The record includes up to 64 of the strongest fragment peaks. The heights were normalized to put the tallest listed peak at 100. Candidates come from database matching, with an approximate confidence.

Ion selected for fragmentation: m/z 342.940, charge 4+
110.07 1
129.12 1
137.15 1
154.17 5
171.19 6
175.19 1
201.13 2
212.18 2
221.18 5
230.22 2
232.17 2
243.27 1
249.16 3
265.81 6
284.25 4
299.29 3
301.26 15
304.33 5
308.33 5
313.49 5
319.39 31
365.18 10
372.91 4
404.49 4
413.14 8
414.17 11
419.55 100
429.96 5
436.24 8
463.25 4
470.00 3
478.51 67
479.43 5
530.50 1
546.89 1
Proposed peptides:
  IYHPNVDK[Carbamidomethyl]LGR [0.60]
  IYHPNVD[Carbamidomethyl]KLGR [0.10]
Same sequence; the site is what is uncertain.
Marked peaks (top candidate):
419.55 → y(10)+++
478.51 → y(8)++
319.39 → y(8)+++
414.17 → b(3)+
365.18 → y(9)+++
265.81 → y(4)++
429.96 → y(7)++
372.91 → y(6)++

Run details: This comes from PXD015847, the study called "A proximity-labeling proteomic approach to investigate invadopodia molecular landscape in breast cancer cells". The sample originates from Homo sapiens. Sample conditions: strain: MDA-MB-231; material: cells; extract: avidin pulldown of biotinylated proteins. Peptides were produced with trypsin as the protease. Note that the instrument was LTQ Orbitrap Velos. Fragment masses are of low resolution, good to about 0.5 m/z.